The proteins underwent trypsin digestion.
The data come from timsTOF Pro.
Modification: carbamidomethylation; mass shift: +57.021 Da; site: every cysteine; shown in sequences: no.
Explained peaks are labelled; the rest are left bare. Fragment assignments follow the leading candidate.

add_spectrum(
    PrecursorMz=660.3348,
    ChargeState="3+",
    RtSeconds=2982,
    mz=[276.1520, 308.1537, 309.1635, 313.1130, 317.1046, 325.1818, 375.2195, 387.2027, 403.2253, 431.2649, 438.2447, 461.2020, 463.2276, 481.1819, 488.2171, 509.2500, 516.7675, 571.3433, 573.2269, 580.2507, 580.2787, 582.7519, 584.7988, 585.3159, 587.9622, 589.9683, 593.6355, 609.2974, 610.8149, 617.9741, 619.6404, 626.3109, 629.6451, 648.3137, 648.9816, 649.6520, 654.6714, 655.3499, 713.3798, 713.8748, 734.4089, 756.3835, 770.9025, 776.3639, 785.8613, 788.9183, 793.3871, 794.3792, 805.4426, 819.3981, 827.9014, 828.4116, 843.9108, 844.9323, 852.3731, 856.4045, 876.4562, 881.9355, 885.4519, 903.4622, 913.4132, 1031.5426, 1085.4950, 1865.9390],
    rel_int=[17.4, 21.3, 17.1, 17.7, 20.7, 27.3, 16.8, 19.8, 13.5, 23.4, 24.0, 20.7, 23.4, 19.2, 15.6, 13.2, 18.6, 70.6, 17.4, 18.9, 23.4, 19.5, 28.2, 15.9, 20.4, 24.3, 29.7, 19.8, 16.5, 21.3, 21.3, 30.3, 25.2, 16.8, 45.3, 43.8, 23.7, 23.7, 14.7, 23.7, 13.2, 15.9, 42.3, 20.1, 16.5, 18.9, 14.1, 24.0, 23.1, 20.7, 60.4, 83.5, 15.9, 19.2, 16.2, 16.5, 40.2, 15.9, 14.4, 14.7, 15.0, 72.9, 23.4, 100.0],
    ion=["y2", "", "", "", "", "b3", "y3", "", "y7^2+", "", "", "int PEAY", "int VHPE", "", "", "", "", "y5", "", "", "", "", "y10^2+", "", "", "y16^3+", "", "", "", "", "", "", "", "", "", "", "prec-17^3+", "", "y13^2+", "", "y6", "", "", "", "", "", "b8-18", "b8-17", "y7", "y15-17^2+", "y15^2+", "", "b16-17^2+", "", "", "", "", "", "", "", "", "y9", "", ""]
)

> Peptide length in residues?
The peptide is 18 residues long.

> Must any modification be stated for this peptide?
None.

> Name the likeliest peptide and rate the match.
NPLDNSAVHPEAYPVVEK
Estimated confidence: 99%